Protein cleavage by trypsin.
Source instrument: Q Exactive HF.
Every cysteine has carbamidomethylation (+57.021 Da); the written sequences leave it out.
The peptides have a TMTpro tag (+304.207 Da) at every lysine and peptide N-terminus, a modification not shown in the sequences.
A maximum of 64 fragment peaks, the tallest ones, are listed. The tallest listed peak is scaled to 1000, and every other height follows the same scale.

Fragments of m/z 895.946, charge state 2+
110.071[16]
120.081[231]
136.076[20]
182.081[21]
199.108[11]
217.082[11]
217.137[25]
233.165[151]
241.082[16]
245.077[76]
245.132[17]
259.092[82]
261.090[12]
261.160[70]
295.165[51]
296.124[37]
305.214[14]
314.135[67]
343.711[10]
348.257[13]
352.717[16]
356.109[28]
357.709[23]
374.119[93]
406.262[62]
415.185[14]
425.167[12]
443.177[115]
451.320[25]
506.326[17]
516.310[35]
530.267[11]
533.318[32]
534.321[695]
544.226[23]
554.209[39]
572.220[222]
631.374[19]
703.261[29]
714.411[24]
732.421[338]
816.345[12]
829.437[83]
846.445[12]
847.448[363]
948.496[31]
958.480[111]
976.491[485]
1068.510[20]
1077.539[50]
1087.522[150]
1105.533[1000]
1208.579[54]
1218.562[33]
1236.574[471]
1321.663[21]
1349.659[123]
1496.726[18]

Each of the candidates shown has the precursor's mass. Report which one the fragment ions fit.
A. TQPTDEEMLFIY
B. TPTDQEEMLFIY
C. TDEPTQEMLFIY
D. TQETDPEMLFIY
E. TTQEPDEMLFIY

Option: A; peptide: TQPTDEEMLFIY.

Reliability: firm
Labelled peaks: 120.08: immonium F, 136.08: immonium Y, 182.08: y1, 199.11: int PT, 217.08: int TD, 217.14: int ML-CO, 233.17: int LF-CO, 241.08: int EE-H2O, 245.08: int DE, 245.13: int ML, 259.09: int EE, 261.09: int EM, 261.16: int LF, 295.17: y2, 296.12: int PTD-H2O, 305.21: whole tag, 314.14: int PTD, 356.11: int DEE-H2O, 374.12: int DEE, 406.26: b1, 443.18: int PTDE, 506.33: a2, 516.31: b2-H2O, 534.32: b2, 572.22: int PTDEE, 631.37: b3, 703.26: int PTDEEM, 714.41: b4-H2O, 732.42: b4, 829.44: b5-H2O, 847.45: b5, 948.50: a6, 958.48: b6-H2O, 976.49: b6, 1077.54: a7, 1087.52: b7-H2O, 1105.53: b7, 1208.58: a8, 1218.56: b8-H2O, 1236.57: b8, 1321.66: a9, 1349.66: b9, 1496.73: b10